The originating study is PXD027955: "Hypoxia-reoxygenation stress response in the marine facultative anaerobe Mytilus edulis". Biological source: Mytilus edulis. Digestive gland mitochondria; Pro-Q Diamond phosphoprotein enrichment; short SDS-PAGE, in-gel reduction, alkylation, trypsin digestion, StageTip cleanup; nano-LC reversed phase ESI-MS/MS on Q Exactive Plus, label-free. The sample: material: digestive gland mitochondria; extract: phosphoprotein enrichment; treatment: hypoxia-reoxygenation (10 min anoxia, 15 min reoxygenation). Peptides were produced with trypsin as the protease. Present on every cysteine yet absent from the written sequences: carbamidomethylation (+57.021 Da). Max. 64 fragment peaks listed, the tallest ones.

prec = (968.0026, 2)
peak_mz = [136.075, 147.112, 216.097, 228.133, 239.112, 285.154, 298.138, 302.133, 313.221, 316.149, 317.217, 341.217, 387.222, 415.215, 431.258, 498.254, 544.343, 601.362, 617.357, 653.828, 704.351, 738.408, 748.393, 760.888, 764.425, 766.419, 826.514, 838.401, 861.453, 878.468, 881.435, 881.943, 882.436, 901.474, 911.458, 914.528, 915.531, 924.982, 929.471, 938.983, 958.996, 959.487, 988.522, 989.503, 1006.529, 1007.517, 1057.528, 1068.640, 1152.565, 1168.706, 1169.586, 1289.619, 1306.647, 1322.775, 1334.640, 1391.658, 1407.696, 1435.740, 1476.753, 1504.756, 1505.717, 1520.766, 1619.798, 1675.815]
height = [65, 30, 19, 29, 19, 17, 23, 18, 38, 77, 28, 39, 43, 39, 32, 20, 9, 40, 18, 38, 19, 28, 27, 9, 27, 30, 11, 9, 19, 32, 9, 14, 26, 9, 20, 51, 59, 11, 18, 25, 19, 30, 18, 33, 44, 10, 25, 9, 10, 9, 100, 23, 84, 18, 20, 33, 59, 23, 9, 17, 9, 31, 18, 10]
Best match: LSDVLTHYQNYGLNGLK (confidence 0.99)
Molecular formula: C87H135N23O27; Calculated monoisotopic mass: 1933.9898 Da; Precursor mass error: +0.4 ppm; Precursor neutral mass: 1933.991 Da; Residues whose order the peaks leave open: S2-D3
Fragment assignments: 136.075 (immonium Y) | 147.112 (y1+) | 228.133 (int. LN) | 239.112 (int. TH) | 285.154 (int. GLN) | 298.138 (b3-H2O+) | 302.133 (int. SDV) | 316.149 (b3+) | 317.217 (y3+) | 387.222 (a4+) | 415.215 (b4+) | 431.258 (y4+) | 544.343 (y5+) | 601.362 (y6+) | 653.828 (y11++) | 704.351 (y12++) | 738.408 (a7+) | 748.393 (b7-H2O+) | 760.888 (y13++) | 764.425 (y7+) | 766.419 (b7+) | 838.401 (b15++) | 861.453 (y8-NH3+) | 878.468 (y8+) | 901.474 (a8+) | 911.458 (y16++) | 929.471 (b8+) | 958.996 (precursor-H2O++) | 959.487 (precursor-NH3++) | 989.503 (y9-NH3+) | 1006.529 (y9+) | 1057.528 (b9+) | 1152.565 (y10-NH3+) | 1169.586 (y10+) | 1289.619 (y11-NH3+) | 1306.647 (y11+) | 1334.640 (b11+) | 1391.658 (b12+) | 1407.696 (y12+) | 1504.756 (b13+) | 1520.766 (y13+) | 1675.815 (b15+)